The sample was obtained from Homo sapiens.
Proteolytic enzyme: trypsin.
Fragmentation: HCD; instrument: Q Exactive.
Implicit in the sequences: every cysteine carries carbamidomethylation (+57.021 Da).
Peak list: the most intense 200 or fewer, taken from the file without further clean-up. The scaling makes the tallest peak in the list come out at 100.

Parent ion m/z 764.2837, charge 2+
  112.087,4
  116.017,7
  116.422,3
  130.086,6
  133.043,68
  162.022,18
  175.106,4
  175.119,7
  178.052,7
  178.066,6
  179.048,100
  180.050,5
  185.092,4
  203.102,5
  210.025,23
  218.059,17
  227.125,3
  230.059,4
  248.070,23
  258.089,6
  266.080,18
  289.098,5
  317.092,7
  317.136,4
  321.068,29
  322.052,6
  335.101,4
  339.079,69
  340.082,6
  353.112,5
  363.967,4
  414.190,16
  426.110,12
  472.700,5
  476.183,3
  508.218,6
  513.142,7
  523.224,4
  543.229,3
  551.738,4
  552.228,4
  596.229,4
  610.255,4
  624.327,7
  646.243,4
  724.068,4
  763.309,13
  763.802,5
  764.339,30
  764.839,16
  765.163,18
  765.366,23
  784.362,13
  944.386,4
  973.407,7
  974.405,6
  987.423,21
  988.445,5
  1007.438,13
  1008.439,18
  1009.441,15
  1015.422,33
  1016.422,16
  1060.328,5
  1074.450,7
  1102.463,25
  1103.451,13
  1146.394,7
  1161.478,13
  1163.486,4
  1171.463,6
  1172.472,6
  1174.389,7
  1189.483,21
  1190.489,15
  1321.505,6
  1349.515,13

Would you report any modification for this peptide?
No modification to report.

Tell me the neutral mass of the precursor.
1526.553 Da [(m/z − 1.00728) × 2].

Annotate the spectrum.
- 179.048: y1
- 339.079: y2
- 426.110: y3
- 513.142: y4
- 258.089: b2
- 414.190: b3
- 624.327: b5
- 784.362: b6
- 944.386: b7
- 472.700: b7++
- 1015.422: b8
- 508.218: b8++
- 1102.463: b9
- 551.738: b9++
- 1189.483: b10
- 1349.515: b11
- 321.068: y2-H2O
- 543.229: b9-NH3++
- 1171.463: b10-H2O
- 133.043: a1
- 987.423: a8
- 230.059: internal SC-H2O
- 248.070: internal SC
- 317.092: internal SSC-H2O
- 335.101: internal SSC
- 112.087: imm R-NH3
- 180.050: y1 M+1
- 340.082: y2 M+1
- 1016.422: b8 M+1
- 1172.472: b10-H2O M+1
- 1190.489: b10 M+1

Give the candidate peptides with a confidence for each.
{"CPRPLCCASSCC": "high"}

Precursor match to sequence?
Calc. m/z 764.2851, error -1.9 ppm.

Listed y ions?
y1, y2, y3 and y4.